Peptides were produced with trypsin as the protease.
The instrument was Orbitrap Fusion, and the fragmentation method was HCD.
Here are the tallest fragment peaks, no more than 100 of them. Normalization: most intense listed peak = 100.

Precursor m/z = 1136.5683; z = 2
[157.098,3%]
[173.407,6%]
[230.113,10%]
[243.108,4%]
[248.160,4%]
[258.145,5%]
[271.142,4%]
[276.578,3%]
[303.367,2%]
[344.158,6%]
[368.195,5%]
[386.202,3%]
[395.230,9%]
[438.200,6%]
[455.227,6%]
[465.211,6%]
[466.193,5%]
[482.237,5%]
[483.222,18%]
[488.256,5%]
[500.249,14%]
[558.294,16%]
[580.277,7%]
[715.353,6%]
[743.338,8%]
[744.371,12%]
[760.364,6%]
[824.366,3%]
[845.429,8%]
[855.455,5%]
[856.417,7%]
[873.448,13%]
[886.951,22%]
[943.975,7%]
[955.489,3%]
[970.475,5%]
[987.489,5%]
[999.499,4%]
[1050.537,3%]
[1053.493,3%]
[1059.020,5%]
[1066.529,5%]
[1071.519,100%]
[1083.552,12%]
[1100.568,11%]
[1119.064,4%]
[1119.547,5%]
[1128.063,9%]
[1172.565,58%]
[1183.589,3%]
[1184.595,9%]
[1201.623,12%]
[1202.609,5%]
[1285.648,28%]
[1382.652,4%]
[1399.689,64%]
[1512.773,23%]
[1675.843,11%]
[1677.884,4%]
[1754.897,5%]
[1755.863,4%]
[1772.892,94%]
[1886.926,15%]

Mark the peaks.
248.160	y2
395.230	y3
558.294	y4
744.371	y5
845.429	y6
1071.519	y8
1172.565	y9
1285.648	y10
1399.689	y11
1512.773	y12
1675.843	y13
1772.892	y14
886.951	y14(2+)
1886.926	y15
943.975	y15(2+)
157.098	b2
258.145	b3
386.202	b4
500.249	b5
760.364	b7
873.448	b8
987.489	b9
1100.568	b10
1201.623	b11
1053.493	y8-H2O
1382.652	y11-NH3
1754.897	y14-H2O
1755.863	y14-NH3
999.499	y16-NH3(2+)
368.195	b4-H2O
482.237	b5-H2O
483.222	b5-NH3
580.277	b6-NH3
743.338	b7-NH3
856.417	b8-NH3
970.475	b9-NH3
1083.552	b10-NH3
1184.595	b11-NH3
1128.063	prec-NH3(2+)
230.113	internal TQ
243.108	internal QN
344.158	internal TQN
824.366	internal PETWYF

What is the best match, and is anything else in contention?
{"GVTQNPYLNLTPETWYFTK": "99%"}